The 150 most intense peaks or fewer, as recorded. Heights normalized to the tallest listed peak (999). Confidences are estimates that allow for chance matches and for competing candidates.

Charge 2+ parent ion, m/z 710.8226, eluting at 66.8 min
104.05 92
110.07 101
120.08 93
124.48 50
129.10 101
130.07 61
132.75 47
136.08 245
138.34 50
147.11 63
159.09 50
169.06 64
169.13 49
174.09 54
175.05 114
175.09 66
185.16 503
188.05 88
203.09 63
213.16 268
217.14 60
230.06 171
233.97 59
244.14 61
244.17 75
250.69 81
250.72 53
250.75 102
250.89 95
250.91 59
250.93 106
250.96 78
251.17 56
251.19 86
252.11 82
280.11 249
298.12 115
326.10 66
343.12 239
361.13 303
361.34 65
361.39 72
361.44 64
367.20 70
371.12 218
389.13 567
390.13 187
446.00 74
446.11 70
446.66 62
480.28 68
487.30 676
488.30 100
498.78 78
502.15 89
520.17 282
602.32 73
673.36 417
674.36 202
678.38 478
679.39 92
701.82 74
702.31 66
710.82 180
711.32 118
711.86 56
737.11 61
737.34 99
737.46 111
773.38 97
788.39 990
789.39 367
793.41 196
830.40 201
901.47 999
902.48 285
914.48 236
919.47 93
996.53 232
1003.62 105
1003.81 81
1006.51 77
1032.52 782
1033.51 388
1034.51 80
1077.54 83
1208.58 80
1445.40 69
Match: (+42.01)-C(+57.02)WMIDADSRPK (prob. 99%)
PTMs: acetylation on the N-terminus and carbamidomethylation on C1
Chemical formula: C60H93N17O19S2
Calculated monoisotopic mass: 1419.6275 Da
Intensity explained: 53%
Bonds covered: 8 of 10
Identified fragments: y1 147.11; y2 244.17; y4 487.30; y5 602.32; y6 673.36; y7 788.39; y8 901.47; y9 1032.52; b2 389.13; b3 520.17; y1-H2O 129.10; b2-H2O 371.12; b3-H2O 502.15; a1 175.05; a2 361.13; p-H2O++ 701.82; p++ 710.82; imm(M) 104.05; imm(W) 159.09; b2 isotope 390.13; y4 isotope 488.30; y6 isotope 674.36; p-H2O++ isotope 702.31; y7 isotope 789.39; y8 isotope 902.48; y9 isotope 1033.51; y9 2nd isotope 1034.51

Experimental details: Sample organism: Homo sapiens. Sample conditions: material: cells; genotype: wild type EGFR; extract: EGFR immunoprecipitate; method: AP-MS, Q Exactive. Protease: trypsin. Fragmentation method: HCD.